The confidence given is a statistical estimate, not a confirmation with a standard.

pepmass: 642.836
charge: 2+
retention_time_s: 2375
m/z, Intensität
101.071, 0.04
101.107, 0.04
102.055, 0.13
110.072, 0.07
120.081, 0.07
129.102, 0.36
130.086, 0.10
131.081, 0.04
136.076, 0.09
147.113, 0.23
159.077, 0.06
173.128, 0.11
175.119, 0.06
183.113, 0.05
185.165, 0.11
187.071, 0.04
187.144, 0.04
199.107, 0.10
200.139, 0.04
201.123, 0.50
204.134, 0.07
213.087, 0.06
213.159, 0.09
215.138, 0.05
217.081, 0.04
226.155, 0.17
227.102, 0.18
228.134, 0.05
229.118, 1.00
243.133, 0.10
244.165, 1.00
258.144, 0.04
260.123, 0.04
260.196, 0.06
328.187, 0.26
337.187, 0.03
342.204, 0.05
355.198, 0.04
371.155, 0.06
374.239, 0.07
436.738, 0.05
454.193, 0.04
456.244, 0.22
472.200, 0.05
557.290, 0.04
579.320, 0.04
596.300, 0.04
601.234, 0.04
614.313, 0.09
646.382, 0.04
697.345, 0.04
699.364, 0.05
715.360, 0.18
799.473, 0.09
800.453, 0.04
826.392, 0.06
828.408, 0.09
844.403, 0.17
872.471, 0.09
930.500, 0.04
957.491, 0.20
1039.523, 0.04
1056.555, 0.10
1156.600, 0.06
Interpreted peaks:
- 147.11: y1
- 244.17: y2
- 456.24: y4
- 557.29: y5
- 614.31: y6
- 715.36: y7
- 844.40: y8
- 957.49: y9
- 1056.56: y10
- 229.12: b2
- 328.19: b3
- 129.10: y1-H2O
- 130.09: y1-NH3
- 226.16: y2-H2O
- 596.30: y6-H2O
- 697.35: y7-H2O
- 826.39: y8-H2O
- 1039.52: y10-NH3
- 201.12: a2
- 131.08: internal TG-CO
- 159.08: internal TG
- 185.17: internal VL-CO
- 199.11: internal TP
- 213.09: internal PD
- 213.16: internal VL
- 215.14: internal LE-CO
- 243.13: internal LE
- 260.12: internal TGT
- 342.20: internal EVL
- 371.16: internal GTPD
- 101.11: imm(K)
- 102.06: imm(E)
What it could be:
1. VEVLETGTPDPK [firm, 99%]
Formula: C56H93N13O21
Theoretical neutral mass: 1283.6609 Da
Share of listed intensity explained: 75%
Bonds covered: 9 of 11
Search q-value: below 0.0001

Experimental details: The sample material stems from Drosophila melanogaster. Peptides were generated by digestion with trypsin. Measured on Q Exactive (HCD).